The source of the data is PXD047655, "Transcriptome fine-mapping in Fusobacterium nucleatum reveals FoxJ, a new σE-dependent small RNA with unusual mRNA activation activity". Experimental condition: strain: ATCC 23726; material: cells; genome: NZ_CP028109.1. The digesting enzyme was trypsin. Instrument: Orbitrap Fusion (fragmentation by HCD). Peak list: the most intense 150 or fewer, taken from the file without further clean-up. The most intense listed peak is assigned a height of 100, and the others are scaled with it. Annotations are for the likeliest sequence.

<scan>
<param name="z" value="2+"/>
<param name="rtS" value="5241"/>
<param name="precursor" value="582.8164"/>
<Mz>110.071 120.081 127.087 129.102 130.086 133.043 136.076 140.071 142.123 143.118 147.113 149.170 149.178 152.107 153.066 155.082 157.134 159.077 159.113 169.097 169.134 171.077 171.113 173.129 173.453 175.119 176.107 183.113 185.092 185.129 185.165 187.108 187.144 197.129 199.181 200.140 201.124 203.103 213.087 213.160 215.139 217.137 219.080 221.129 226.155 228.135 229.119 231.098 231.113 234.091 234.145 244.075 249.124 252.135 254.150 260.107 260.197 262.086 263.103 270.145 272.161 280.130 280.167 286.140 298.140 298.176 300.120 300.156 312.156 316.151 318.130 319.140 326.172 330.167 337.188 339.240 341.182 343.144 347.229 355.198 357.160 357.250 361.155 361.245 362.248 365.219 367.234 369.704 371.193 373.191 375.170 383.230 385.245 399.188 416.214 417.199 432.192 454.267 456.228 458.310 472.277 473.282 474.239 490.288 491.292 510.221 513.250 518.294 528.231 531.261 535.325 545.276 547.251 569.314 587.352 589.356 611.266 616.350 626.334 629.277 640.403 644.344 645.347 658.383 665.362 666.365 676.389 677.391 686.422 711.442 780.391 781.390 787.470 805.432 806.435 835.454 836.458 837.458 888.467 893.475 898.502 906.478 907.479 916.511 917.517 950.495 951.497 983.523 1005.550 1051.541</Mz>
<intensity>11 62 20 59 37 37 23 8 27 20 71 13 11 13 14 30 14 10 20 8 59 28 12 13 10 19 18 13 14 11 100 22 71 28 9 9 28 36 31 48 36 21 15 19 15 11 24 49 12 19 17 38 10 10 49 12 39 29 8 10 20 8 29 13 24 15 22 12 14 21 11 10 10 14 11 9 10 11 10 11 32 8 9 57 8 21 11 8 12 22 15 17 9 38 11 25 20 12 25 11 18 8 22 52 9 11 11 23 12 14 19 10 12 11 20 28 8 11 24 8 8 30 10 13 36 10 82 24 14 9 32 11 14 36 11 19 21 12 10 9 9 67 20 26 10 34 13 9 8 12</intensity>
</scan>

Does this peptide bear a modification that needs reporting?
No reportable modification.

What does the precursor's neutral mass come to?
1163.618 Da, which is the difference m/z − 1.00728 multiplied by 2.

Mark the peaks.
120.081 (imm. F) | 129.102 (y1-H2O+) | 130.086 (y1-NH3+) | 147.113 (y1+) | 187.144 (a2+) | 197.129 (b2-H2O+) | 215.139 (b2+) | 234.145 (y2+) | 254.150 (b3-H2O+) | 272.161 (b3+) | 286.140 (int GLD) | 319.140 (int FGN) | 347.229 (y3+) | 357.250 (a4+) | 367.234 (b4-H2O+) | 385.245 (b4+) | 518.294 (y5+) | 665.362 (y6+) | 666.365 (y6+ M+1) | 780.391 (y7+) | 781.390 (y7+ M+1) | 893.475 (y8+) | 950.495 (y9+) | 951.497 (y9+ M+1) | 1051.541 (y10+)

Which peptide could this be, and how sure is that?
LTGLDFGNLSK
P(correct): 99%
Alternative assignments: none in contention
Likely interfering peptide: IVC(+57.02)TIGPVTESVETLK/3 at m/z 582.65, with 213.160 (b2+) | 260.197 (y2+) | 361.245 (y3+) | 373.191 (b3+) | 474.239 (b4+) | 490.288 (y4+) | 589.356 (y5+) | 644.344 (b6+) | 676.389 (y6+) | 805.432 (y7+) | 906.478 (y8+) | 1005.550 (y9+)